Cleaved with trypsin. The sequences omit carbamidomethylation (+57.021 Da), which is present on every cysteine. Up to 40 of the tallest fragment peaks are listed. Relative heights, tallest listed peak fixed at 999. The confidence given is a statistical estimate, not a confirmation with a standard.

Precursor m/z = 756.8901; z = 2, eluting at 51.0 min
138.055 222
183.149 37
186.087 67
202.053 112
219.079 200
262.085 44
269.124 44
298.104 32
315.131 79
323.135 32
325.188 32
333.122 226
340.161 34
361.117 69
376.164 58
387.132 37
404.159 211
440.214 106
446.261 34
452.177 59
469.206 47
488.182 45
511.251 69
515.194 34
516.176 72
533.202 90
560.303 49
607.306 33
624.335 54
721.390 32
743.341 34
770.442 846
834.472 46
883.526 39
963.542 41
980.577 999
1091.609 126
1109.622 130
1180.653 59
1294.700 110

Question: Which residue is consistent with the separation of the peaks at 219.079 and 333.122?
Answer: The observed gap, 114.043, agrees with the residue mass of asparagine (N), 114.043.

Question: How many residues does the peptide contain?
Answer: 14 residues long.

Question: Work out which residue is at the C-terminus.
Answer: Lysine (K)

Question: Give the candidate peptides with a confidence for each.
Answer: AM[Oxidation]NAEPIPLNDALK
Match confidence: confident, 99%

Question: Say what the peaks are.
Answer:
m/z 980.577: y9
m/z 770.442: y7
m/z 333.122: b3
m/z 404.159: b4
m/z 219.079: b2
m/z 1109.622: y10
m/z 1091.609: y10-H2O
m/z 1294.700: y12
m/z 440.214: internal PLND
m/z 533.202: b5
m/z 315.131: internal NAE
m/z 516.176: b5-NH3
m/z 511.251: internal PLNDA
m/z 186.087: internal NA
m/z 1180.653: y11
m/z 376.164: a4
m/z 624.335: internal PLNDAL
m/z 560.303: y5
m/z 469.206: b5-CH4SO
m/z 269.124: b3-CH4SO
m/z 262.085: internal M[Oxidation]N
m/z 963.542: y9-NH3
m/z 883.526: y8
m/z 387.132: b4-NH3
m/z 446.261: y4
m/z 743.341: b7
m/z 340.161: b4-CH4SO
m/z 515.194: b5-H2O
m/z 325.188: internal PLN

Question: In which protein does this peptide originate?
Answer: UBA domain-containing protein (SMACR_07551, A0A8S8ZZB0), residues 698 to 711.

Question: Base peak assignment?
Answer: That peak, m/z 980.577, is y9: the last 9 residues (PIPLNDALK), charge 1+.

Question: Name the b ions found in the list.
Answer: b2, b3, b4, b5 and b7.